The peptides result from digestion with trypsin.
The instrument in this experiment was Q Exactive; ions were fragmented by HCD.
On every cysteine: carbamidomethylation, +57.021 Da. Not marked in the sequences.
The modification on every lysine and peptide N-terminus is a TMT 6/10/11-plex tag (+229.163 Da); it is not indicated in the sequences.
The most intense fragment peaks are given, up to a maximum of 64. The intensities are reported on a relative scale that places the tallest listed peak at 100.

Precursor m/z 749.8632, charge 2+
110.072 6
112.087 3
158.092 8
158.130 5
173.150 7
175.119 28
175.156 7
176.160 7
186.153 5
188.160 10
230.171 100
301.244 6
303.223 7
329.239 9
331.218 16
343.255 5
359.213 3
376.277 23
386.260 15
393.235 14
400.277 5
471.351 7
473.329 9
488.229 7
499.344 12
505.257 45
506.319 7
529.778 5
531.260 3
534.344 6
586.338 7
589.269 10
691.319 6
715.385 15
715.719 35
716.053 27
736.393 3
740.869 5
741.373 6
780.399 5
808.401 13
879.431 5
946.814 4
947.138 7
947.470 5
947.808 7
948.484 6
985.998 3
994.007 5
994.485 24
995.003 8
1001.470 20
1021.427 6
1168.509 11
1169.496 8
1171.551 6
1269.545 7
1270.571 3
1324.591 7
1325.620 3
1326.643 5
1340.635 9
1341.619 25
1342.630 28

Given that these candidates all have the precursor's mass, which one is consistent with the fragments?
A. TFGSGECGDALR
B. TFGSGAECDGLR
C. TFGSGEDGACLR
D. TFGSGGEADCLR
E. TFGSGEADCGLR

Option E: TFGSGEADCGLR. Matched ions (b and y): 7 for A, 6 for B, 7 for C, 6 for D and 10 for E.

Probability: 99%
Ions assigned: y1 175.12, y4 505.26, y6 691.32, y10 1021.43, y11 1168.51, b1 331.22, b6 808.40, b7 879.43, b8 994.49, b11 1324.59, y1-NH3 158.09, y4-NH3 488.23, a1 303.22, parent-H2O++ 740.87, immonium R-NH3 112.09, cleaved tag 230.17, parent-H2O++ isotope 741.37